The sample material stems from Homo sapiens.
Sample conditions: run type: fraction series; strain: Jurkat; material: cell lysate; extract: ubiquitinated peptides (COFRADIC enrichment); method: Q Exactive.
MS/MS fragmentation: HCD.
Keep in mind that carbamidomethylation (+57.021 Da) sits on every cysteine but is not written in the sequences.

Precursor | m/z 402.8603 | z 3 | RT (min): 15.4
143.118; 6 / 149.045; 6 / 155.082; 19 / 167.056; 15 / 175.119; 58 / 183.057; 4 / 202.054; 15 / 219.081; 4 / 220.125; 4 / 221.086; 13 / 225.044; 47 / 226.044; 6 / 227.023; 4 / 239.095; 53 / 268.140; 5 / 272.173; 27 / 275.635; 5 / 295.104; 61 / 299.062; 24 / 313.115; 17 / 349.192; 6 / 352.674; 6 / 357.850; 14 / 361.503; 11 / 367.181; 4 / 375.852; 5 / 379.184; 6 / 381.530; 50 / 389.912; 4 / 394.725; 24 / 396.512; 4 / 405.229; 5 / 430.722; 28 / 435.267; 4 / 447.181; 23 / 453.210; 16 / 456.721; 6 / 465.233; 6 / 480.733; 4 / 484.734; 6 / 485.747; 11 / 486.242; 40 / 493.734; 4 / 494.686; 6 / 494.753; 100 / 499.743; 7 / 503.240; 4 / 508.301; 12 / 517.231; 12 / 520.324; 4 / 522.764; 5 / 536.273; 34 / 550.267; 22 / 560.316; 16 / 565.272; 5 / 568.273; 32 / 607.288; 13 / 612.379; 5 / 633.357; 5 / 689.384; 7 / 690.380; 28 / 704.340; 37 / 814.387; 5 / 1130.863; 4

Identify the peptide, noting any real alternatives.
AM(+15.99)QRPGPYDR [firm]

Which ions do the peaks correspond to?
[(494.753, "y8^2+"), (175.119, "y1"), (381.530, "precursor-CH4SO^3+"), (486.242, "y8-NH3^2+"), (704.340, "y6"), (536.273, "y9-CH4SO^2+"), (568.273, "y9^2+"), (430.722, "y7^2+"), (550.267, "y4"), (155.082, "b2-CH4SO"), (453.210, "y3"), (607.288, "y5"), (485.747, "y8-H2O^2+"), (352.674, "y6^2+"), (379.184, "y9^3+"), (275.635, "y4^2+"), (219.081, "b2"), (503.240, "b4")]